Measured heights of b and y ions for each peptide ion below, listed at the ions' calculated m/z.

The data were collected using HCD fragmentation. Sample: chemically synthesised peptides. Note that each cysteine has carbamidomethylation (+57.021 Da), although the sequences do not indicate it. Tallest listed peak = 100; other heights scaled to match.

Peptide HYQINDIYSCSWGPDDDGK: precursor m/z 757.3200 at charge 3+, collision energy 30
[147.113 10] y1, [204.134 10] y2, [301.130 10] b2, [319.161 14] y3, [323.638 3] y6(2+)
[386.175 13] b6(2+), [429.188 10] b3, [434.188 11] y4, [442.717 8] b7(2+), [524.248 4] b8(2+)
[542.272 15] b4, [549.215 3] y5, [567.764 2] b9(2+), [646.268 37] y6, [656.315 8] b5
[703.289 100] y7, [771.342 73] b6, [884.426 65] b7, [889.369 28] y8, [976.401 26] y9
[1047.489 15] b8, [1136.431 11] y10, [1223.463 19] y11, [1386.527 7] y12

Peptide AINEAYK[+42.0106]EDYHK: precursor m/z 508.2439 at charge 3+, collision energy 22
[185.128 11] b2, [299.171 1] b3, [512.740 2] y7(2+), [548.259 7] y8(2+), [612.780 8] y9(2+)
[669.802 100] y10(2+), [691.305 2] y5, [726.344 4] y11(2+), [861.410 2] y6, [1024.473 2] y7
[1095.510 2] y8

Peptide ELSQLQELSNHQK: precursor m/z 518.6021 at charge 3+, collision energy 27
[147.113 3] y1, [243.134 8] b2, [275.171 5] y2, [307.156 6] y5(2+), [363.698 6] y6(2+)
[412.230 5] y3, [428.220 10] y7(2+), [458.225 2] b4, [492.249 27] y8(2+), [526.273 5] y4
[548.791 92] y9(2+), [571.309 1] b5, [612.820 21] y10(2+), [613.305 29] y5, [656.336 100] y11(2+)
[699.367 1] b6, [712.878 4] y12(2+), [726.389 10] y6, [855.432 13] y7, [983.490 5] y8
[1096.575 4] y9

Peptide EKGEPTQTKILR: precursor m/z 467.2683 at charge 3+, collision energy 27
[175.119 4] y1, [258.145 1] b2, [265.195 2] y4(2+), [288.203 3] y2, [315.166 1] b3
[315.719 3] y5(2+), [379.748 2] y6(2+), [401.287 11] y3, [430.272 5] y7(2+), [444.209 2] b4
[478.798 100] y8(2+), [529.382 7] y4, [543.319 2] y9(2+), [571.830 58] y10(2+), [630.430 11] y5
[635.878 2] y11(2+), [758.488 4] y6, [859.536 2] y7, [956.589 4] y8

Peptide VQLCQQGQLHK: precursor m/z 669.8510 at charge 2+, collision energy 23
[147.113 13] y1, [228.134 89] b2, [284.172 22] y2, [341.218 25] b3, [397.256 14] y3
[499.745 8] y8(2+), [501.249 10] b4, [525.314 3] y4, [556.287 87] y9(2+), [582.336 26] y5
[596.798 15] b10(2+), [620.317 42] y10(2+), [629.308 8] b5, [710.394 17] y6, [757.366 9] b6
[838.453 20] y7, [942.446 7] b8, [998.484 58] y8, [1055.530 13] b9, [1111.568 100] y9
[1192.589 13] b10

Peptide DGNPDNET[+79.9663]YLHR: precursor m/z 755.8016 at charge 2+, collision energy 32
[173.056 20] b2, [175.119 46] y1, [287.099 35] b3, [312.178 63] y2, [384.151 4] b4
[425.262 41] y3, [499.178 6] b5, [506.716 6] y7(2+), [588.325 55] y4, [612.756 100] y9(2+)
[698.288 35] y11(2+), [742.264 5] b7, [769.339 6] y5, [898.382 6] y6, [1012.425 31] y7
[1224.505 27] y9

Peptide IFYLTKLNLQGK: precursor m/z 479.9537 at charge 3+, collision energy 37
[147.113 28] y1, [204.134 100] y2, [261.160 55] b2, [332.193 45] y3, [383.729 1] b6(2+)
[400.753 39] y7(2+), [424.223 9] b3, [445.277 36] y4, [451.277 42] y8(2+), [507.819 22] y9(2+)
[559.320 59] y5, [589.351 17] y10(2+), [638.355 2] b5, [662.885 3] y11(2+), [672.404 94] y6
[766.450 4] b6, [800.499 44] y7, [901.547 69] y8, [993.577 2] b8, [1014.631 21] y9
[1177.694 2] y10

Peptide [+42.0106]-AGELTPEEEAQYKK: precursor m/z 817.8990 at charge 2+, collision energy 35
[147.113 6] y1, [171.076 20] b2, [275.208 9] y2, [300.119 100] b3, [413.203 18] b4
[438.271 10] y3, [514.251 10] b5, [561.277 13] y9(2+), [566.330 6] y4, [611.801 2] y10(2+)
[637.367 11] y5, [766.409 6] y6, [895.452 8] y7, [1024.495 5] y8, [1121.547 34] y9
[1222.595 7] y10, [1335.679 2] y11

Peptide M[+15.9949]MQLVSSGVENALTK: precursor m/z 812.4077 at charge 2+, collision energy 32
[147.113 7] y1, [248.160 13] y2, [279.083 37] b2, [361.245 9] y3, [407.142 99] b3
[432.282 9] y4, [520.226 43] b4, [546.325 12] y5, [619.294 12] b5, [675.367 14] y6
[774.436 5] y7, [831.457 20] y8, [850.380 1] b8, [918.489 23] y9, [1005.521 100] y10
[1104.589 51] y11, [1217.674 30] y12, [1345.732 9] y13, [1476.773 3] y14

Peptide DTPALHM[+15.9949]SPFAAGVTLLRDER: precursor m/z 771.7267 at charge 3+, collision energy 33
[175.119 20] y1, [217.082 4] b2, [304.162 100] y2, [314.135 5] b3, [385.172 20] b4
[419.188 2] y3, [498.256 6] b5, [529.801 2] y9(2+), [565.320 2] y10(2+), [600.838 1] y11(2+)
[635.315 7] b6, [674.373 2] y12(2+), [688.374 1] y5, [722.899 27] y13(2+), [766.415 39] y14(2+)
[782.350 2] b7, [839.933 19] y15(2+), [902.505 1] y7, [908.462 18] y16(2+), [965.004 5] y17(2+)
[1000.523 4] y18(2+), [1005.509 3] b19(2+), [1049.049 3] y19(2+)

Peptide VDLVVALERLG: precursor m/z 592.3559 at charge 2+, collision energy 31
[189.123 3] y2, [215.103 15] b2, [328.187 66] b3, [345.224 6] y3, [427.255 27] b4
[474.267 14] y4, [498.298 7] b9(2+), [526.324 3] b5, [587.351 24] y5, [597.361 2] b6
[658.388 67] y6, [757.457 100] y7, [856.525 27] y8, [969.609 9] y9, [995.588 3] b9
[1084.636 6] y10

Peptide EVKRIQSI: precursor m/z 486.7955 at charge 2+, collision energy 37
[132.102 47] y1, [219.134 49] y2, [421.248 43] b7(2+), [422.274 17] y7(2+), [616.378 47] y5
[626.398 10] b5, [744.473 100] y6, [754.457 16] b6, [841.489 16] b7

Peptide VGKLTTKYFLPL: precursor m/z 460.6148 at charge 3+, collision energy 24
[132.102 2] y1, [157.097 2] b2, [229.155 100] y2, [285.192 3] b3, [342.239 2] y3
[398.276 6] b4, [446.269 1] b8(2+), [489.307 1] y4, [499.324 6] b5, [519.803 14] b9(2+)
[576.345 83] b10(2+), [600.372 4] b6, [624.871 4] b11(2+), [640.884 2] y11(2+), [728.466 4] b7
[891.530 2] b8, [1038.598 2] b9